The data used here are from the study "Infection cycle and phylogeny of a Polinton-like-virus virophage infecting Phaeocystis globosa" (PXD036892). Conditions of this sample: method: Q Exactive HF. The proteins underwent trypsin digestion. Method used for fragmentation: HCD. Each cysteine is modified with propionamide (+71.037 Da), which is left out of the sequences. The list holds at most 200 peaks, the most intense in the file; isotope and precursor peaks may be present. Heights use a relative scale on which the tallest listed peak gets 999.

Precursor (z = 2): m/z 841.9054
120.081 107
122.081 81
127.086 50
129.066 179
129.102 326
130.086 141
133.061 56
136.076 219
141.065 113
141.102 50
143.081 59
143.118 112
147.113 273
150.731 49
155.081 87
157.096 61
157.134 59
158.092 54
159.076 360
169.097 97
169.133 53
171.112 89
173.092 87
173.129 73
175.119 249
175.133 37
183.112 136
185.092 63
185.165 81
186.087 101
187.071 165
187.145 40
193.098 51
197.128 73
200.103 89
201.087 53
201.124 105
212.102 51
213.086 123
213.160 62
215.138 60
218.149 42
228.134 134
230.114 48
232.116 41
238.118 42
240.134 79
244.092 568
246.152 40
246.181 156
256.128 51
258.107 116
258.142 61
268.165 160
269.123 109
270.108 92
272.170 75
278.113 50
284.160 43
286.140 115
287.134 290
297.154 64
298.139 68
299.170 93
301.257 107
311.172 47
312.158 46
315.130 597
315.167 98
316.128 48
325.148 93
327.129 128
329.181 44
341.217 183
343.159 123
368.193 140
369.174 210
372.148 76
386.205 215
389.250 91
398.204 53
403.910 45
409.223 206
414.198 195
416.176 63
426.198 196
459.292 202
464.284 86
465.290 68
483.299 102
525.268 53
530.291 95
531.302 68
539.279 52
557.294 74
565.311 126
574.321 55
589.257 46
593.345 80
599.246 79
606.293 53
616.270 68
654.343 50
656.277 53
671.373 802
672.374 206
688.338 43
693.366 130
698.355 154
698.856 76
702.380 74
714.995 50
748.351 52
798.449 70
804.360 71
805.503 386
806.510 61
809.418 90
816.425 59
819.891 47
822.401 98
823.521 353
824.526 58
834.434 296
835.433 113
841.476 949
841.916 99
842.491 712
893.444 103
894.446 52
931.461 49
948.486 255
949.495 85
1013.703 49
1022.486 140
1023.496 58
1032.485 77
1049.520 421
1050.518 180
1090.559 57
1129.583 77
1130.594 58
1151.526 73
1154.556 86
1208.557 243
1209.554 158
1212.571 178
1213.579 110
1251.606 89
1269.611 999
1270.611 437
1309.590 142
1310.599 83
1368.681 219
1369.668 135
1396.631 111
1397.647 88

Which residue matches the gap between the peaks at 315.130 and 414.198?
The gap comes to 99.068. The residue that fits is valine (V), residue mass 99.068.

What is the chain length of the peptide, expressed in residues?
16 amino acid residues.

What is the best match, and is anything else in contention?
GAN(+0.98)AVGYTNYPDNVVK
Confidence: firm, 99%
Alternatives: nothing close

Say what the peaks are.
147.11 [y1 +K]; 246.18 [y2 +V]; 459.29 [y4 +NV]; 574.32 [y5 +D]; 671.37 [y6 +P]; 834.43 [y7 +Y]; 948.49 [y8 +N]; 1049.52 [y9 +T]; 525.27 [y9²⁺]; 1269.61 [y11 +GY]; 1368.68 [y12 +V]; 129.07 [b2 +GA]; 244.09 [b3 +N(+0.98)]; 315.13 [b4 +A]; 414.20 [b5 +V]; 129.10 [y1-H2O]; 130.09 [y1-NH3]; 557.29 [y5-NH3]; 654.34 [y6-NH3]; 816.43 [y7-H2O]; 1251.61 [y11-H2O]; 616.27 [b7-H2O]; 287.13 [a4]; 386.21 [a5]; 228.13 [internal AVG]; 258.11 [internal AN(+0.98)A]; 286.14 [internal N(+0.98)AV]; 327.13 [internal PDN]; 343.16 [internal N(+0.98)AVG]; 426.20 [internal PDNV]; 136.08 [Y immonium]; 672.37 [y6 iso1]; 835.43 [y7 iso1]; 949.50 [y8 iso1]; 1050.52 [y9 iso1]; 1270.61 [y11 iso1]

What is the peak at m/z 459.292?
The ion observed at m/z 459.292 is y4. It represents the last 4 residues (NVVK), charge 1+.